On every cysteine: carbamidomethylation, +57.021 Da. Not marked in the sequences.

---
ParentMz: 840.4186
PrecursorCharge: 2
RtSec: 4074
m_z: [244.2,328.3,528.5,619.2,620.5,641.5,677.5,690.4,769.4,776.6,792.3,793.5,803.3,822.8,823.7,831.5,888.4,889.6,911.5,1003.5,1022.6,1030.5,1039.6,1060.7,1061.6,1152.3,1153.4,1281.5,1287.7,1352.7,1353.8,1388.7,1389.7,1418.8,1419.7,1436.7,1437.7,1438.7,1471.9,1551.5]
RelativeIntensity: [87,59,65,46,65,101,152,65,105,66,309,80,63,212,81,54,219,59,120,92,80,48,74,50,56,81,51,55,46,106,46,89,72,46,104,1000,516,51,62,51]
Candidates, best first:
- KYTGAENLLAMEDPK, secure
Modifications: none | Theoretical neutral mass: 1678.8236 Da | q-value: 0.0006 | Protein match: Methionine aminopeptidase 2 (MAP2, P38174) | Location: 142-156 | Measured neutral mass: 1678.823 Da | Order taken from the database: G4-E6, N7-L8, M11-D13, P14-K15
Matched peaks:
m/z 244.2: y2
m/z 619.2: y5
m/z 690.4: y6
m/z 776.6: y14++
m/z 803.3: y7
m/z 831.5: p-H2O++
m/z 1030.5: y9
m/z 1061.6: b10
m/z 1287.7: y12
m/z 1388.7: y13
m/z 1389.7: y13 iso1
m/z 1419.7: b13-NH3
m/z 1436.7: b13
m/z 1437.7: b13 iso1

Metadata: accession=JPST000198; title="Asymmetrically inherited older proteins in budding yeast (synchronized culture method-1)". The sample was sourced from Saccharomyces cerevisiae. Cleaved with trypsin. Analysis was carried out on LTQ Orbitrap. Fragment tolerance: 0.5 m/z.